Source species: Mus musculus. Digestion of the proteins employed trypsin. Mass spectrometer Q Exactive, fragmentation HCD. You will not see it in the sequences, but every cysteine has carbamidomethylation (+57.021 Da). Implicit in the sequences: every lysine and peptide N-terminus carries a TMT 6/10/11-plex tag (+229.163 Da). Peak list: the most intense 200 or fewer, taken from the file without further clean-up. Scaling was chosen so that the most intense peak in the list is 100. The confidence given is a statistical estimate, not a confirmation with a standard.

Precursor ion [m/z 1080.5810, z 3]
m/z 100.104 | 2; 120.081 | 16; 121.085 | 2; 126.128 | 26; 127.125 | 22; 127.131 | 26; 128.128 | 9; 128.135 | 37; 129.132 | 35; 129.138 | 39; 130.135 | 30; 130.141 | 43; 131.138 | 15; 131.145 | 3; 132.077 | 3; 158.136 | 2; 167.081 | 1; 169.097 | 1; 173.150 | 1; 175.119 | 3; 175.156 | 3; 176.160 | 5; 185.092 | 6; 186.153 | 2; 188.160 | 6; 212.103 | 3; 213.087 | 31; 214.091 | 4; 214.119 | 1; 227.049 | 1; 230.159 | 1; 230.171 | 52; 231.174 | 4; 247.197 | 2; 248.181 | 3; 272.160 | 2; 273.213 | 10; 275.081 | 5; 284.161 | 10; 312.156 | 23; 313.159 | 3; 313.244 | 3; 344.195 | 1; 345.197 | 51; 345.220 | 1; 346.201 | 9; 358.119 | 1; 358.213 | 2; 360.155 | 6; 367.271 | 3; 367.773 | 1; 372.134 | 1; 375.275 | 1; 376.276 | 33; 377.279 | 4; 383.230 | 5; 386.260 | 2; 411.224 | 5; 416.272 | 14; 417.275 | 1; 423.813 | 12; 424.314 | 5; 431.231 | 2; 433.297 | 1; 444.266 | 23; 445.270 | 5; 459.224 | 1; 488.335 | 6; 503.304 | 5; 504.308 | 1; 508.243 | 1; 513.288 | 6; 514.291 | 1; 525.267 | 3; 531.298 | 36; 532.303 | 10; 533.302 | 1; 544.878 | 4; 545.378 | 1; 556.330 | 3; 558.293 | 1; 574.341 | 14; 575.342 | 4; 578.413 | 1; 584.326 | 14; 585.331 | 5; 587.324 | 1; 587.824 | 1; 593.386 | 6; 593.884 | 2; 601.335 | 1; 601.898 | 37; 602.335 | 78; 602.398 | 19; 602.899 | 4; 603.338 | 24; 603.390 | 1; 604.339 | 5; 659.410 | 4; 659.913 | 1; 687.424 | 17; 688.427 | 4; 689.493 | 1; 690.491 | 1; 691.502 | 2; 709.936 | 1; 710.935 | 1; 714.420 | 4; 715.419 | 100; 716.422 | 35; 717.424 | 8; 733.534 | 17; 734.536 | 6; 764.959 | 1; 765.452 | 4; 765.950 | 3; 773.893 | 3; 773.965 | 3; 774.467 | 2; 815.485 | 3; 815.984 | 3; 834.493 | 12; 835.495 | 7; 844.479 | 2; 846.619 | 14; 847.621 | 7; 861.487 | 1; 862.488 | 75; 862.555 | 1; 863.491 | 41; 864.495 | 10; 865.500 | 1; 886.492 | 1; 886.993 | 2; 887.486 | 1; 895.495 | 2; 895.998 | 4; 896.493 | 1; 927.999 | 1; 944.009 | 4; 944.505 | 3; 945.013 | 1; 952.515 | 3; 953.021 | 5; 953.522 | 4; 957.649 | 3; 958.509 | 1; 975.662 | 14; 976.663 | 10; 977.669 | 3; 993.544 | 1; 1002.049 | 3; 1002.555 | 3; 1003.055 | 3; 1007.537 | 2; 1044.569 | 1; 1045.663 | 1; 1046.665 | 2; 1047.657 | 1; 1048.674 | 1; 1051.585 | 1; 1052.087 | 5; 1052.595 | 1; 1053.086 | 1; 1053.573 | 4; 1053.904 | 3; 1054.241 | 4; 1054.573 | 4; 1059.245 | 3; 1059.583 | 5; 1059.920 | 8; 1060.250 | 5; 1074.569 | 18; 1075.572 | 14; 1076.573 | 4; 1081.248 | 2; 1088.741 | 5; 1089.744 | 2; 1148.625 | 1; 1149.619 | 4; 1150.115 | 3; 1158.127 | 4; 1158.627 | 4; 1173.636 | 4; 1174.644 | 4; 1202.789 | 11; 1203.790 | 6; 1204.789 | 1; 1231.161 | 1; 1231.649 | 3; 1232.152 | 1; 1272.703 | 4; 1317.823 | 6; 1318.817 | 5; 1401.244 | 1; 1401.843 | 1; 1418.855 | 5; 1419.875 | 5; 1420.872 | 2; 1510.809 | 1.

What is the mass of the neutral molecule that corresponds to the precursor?
Subtract 1.00728 from the m/z and multiply the result by 3: 3238.721 Da.

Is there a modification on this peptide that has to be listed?
Yes. Modification list: oxidation on M13.

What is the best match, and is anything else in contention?
DVSALFPDVVNCM(ox)QTDNLELKK
Est. probability: 99%

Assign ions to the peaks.
immonium F 120.081; immonium F M+1 121.085; reporter ion 126.128; reporter ion 127.125; reporter ion 127.131; reporter ion 128.128; reporter ion 128.135; reporter ion 129.132; reporter ion 129.138; reporter ion 130.135; reporter ion 130.141; reporter ion 131.138; reporter ion 131.145; int PD-CO 185.092; int PD 213.087; int PD M+1 214.091; int VN 214.119; intact tag 230.171; intact tag M+1 231.174; int SAL 272.160; int NC 275.081; int PDV 312.156; int PDV M+1 313.159; b1 345.197; b1 M+1 346.201; int LFP 358.213; int FPD 360.155; y2^2+ 367.271; y2^2+ M+1 367.773; y1 376.276; y1 M+1 377.279; int PDVV 411.224; a2 416.272; a2 M+1 417.275; y3^2+ 423.813; y3^2+ M+1 424.314; b2 444.266; b2 M+1 445.270; int FPDV 459.224; y4^2+ 488.335; a3 503.304; a3 M+1 504.308; b3-H2O 513.288; b3-H2O M+1 514.291; int PDVVN 525.267; b3 531.298; b3 M+1 532.303; b3 M+2 533.302; y5^2+ 544.878; y5^2+ M+1 545.378; a4 574.341; a4 M+1 575.342; b4-H2O 584.326; b4-H2O M+1 585.331; y6-NH3^2+ 593.386; y6-NH3^2+ M+1 593.884; y6^2+ 601.898; b4 602.335; y6^2+ M+1 602.398; y6^2+ M+2 602.899; b4 M+1 603.338; b4 M+2 604.339; y7^2+ 659.410; y7^2+ M+1 659.913; a5 687.424; a5 M+1 688.427; y8^2+ 709.936; b5 715.419; b5 M+1 716.422; b5 M+2 717.424; y2 733.534; y2 M+1 734.536; y9-H2O^2+ 764.959; y9-NH3^2+ 765.452; y9-NH3^2+ M+1 765.950; y9^2+ 773.965; y9^2+ M+1 774.467; a6 834.493; a6 M+1 835.495; b6-H2O 844.479; y3 846.619; y3 M+1 847.621; b6 862.488; b6 M+1 863.491; b6 M+2 864.495; b6 M+3 865.500; y4-H2O 957.649; y4 975.662; y4 M+1 976.663; y4 M+2 977.669; precursor-CH4SO^3+ 1059.245; precursor-CH4SO^3+ M+1 1059.583; precursor-CH4SO^3+ M+2 1059.920; precursor-CH4SO^3+ M+3 1060.250; b8 1074.569; b8 M+1 1075.572; b8 M+2 1076.573; y5 1088.741; y5 M+1 1089.744; b9 1173.636; b9 M+1 1174.644; y6 1202.789; y6 M+1 1203.790; y6 M+2 1204.789; b10 1272.703; y7 1317.823; y7 M+1 1318.817; y8-NH3 1401.843; y8 1418.855

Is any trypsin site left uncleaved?
No cut occurred after K21, so the count is 1.

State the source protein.
AP-1 complex subunit beta-1 (Ap1b1, O35643), residues 46 to 67.